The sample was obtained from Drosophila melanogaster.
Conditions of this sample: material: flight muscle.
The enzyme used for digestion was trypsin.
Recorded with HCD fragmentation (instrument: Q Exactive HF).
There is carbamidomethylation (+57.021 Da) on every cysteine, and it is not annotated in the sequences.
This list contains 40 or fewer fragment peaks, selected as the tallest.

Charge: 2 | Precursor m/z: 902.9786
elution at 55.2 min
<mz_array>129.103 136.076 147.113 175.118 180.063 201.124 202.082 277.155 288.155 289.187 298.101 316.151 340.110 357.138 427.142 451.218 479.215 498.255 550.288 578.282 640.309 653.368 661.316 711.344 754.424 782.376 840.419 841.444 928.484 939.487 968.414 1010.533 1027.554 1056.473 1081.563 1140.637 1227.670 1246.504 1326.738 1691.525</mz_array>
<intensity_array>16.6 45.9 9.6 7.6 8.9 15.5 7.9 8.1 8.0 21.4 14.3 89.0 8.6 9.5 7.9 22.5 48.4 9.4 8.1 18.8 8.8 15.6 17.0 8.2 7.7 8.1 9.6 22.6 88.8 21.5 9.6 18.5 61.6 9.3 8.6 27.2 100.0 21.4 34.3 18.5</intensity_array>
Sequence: SDIYVSLVSSTHQVAAK (confident)
Modifications: none | Elemental formula: C79H129N21O27 | Calculated monoisotopic mass: 1803.9367 Da | Precursor mass error: +3.3 ppm | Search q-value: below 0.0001 | Protein's organism: Drosophila melanogaster | Precursor neutral mass: 1803.943 Da | Order taken from the database: S1-I3, H12-V14
Matched peaks:
147.113 → y1
289.187 → y3
653.368 → y6
754.424 → y7
928.484 → y9
1027.554 → y10
1140.637 → y11
1227.670 → y12
1326.738 → y13
316.151 → b3
479.215 → b4
578.282 → b5
129.103 → y1-H2O
201.124 → y2-NH3
1010.533 → y10-NH3
288.155 → a3
451.218 → a4
550.288 → a5
277.155 → IY internal
136.076 → imm. Y